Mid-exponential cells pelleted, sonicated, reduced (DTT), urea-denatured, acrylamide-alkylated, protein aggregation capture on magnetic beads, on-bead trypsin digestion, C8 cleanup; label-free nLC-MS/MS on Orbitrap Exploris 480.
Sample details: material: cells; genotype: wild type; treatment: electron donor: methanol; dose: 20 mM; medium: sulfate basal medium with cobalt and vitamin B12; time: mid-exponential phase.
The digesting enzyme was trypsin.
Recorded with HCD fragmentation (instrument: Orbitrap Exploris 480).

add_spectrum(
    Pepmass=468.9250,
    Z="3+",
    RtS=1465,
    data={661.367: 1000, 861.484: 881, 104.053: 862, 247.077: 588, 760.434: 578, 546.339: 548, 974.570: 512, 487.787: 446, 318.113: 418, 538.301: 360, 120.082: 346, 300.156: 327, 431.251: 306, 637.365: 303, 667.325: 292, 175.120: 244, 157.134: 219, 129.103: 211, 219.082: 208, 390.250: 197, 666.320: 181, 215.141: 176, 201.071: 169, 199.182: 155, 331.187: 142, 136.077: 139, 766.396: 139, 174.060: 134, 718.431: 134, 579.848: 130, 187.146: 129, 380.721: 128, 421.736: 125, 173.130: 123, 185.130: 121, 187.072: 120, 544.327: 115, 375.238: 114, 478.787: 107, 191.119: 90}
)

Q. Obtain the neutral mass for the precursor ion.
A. Neutral mass = 3 × (m/z − 1.00728) = 1403.753 Da.

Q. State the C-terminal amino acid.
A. Residue: arginine (R).

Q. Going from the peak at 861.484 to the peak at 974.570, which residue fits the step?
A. A gap of 113.086 fits leucine or isoleucine (L/I), residue mass 113.084.

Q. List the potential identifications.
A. MDAILTVDGVSKR
How sure: 99%

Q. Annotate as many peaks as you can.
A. 175.120 y1, 390.250 y3, 546.339 y5, 661.367 y6, 331.187 y6^2, 760.434 y7, 380.721 y7^2, 861.484 y8, 431.251 y8^2, 974.570 y9, 487.787 y9^2, 544.327 y10^2, 579.848 y11^2, 637.365 y12^2, 247.077 b2, 318.113 b3, 478.787 y9-18^2, 219.082 a2, 157.134 int(AI-28), 185.130 int(AI), 187.072 int(DA), 187.146 int(LT-28), 215.141 int(LT), 300.156 int(DAI), 104.053 M immonium

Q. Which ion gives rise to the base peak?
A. m/z 661.367 = y6; the last 6 residues (DGVSKR), charge 1+.

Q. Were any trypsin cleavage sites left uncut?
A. After K12; 1 in total.

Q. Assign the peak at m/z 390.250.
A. The annotation at m/z 390.250 is y3, which stands for the last 3 residues (SKR), charge 1+.